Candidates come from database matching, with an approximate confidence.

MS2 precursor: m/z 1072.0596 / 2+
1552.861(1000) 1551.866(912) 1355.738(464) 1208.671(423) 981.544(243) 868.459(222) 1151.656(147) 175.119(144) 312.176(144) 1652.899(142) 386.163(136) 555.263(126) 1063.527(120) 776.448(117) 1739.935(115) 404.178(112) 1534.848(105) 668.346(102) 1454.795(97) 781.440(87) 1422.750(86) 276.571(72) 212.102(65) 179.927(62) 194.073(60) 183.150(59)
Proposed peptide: SGTSASTPVFGGILSLINEHR (secure)
Theoretical neutral mass: 2142.1069 Da | Explained intensity: 90% | Bond coverage: 14 of 20 | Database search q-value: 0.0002 | Protein: Tripeptidyl-peptidase 1 (TPP1, O14773) | Species: Homo sapiens | Observed mass: 2142.105 Da | Peptide ends: one end was not made by the enzyme | Residues the ladder does not order: S1-A5, G12-I13, N18-E19
Fragment assignments: y1 175.119; y2 312.176; b5-H2O 386.163; b5 404.178; y4 555.263; y5 668.346; y6 781.440; y7 868.459; y8 981.544; parent-NH3(2+) 1063.527; y10 1151.656; y11 1208.671; y12 1355.738; y13 1454.795; y14-NH3 1534.848; y14 1551.866; y14 M+1 1552.861; y15 1652.899; y16 1739.935

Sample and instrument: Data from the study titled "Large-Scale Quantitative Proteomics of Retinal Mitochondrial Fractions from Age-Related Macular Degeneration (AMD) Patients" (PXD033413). Derived from Homo sapiens. Sample details: material: retinal pigment epithelium, organelle-enriched fraction; clinical group: early AMD (Minnesota Grading System stage 2). Enzyme: trypsin. Measurements were performed with Orbitrap Fusion Lumos as the instrument.